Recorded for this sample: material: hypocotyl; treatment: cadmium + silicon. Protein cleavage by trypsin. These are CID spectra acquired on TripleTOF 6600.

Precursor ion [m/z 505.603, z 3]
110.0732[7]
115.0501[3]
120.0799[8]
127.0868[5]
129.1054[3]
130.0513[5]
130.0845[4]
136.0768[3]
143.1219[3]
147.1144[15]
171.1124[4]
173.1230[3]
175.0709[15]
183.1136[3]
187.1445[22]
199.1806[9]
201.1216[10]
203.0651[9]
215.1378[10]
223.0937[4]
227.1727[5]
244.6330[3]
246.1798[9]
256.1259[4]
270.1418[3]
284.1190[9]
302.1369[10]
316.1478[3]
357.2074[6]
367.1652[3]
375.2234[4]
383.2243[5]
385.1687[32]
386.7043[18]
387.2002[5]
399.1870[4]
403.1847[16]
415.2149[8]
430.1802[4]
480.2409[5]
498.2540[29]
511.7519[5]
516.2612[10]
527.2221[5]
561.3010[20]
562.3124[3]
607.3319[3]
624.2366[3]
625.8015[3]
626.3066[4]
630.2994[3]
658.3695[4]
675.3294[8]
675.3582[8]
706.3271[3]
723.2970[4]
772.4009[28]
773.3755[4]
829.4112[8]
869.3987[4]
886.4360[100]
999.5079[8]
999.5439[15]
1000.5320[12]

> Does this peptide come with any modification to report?
No, there is none to report.

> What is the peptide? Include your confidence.
DSVTILGGPNWEVK
Confidence: 99%

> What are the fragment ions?
115.0501 GG internal | 130.0845 y1-NH3 | 147.1144 y1 | 171.1124 LG internal | 175.0709 a2 | 183.1136 VT-H2O internal | 187.1445 TI-CO internal | 201.1216 VT internal | 203.0651 b2 | 215.1378 TI internal | 246.1798 y2 | 284.1190 b3-H2O | 302.1369 b3 | 357.2074 y3-H2O | 375.2234 y3 | 385.1687 b4-H2O | 386.7043 y6^2 | 403.1847 b4 | 415.2149 y7^2 | 498.2540 b5-H2O | 516.2612 b5 | 527.2221 PNWE internal | 561.3010 y4 | 607.3319 y11^2 | 675.3582 y5 | 772.4009 y6 | 829.4112 y7 | 869.3987 y8-NH3 | 886.4360 y8 | 999.5079 y9

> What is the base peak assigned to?
The peak at m/z 886.4360 is the ion y8, which here means the last 8 residues (GGPNWEVK), charge 1+.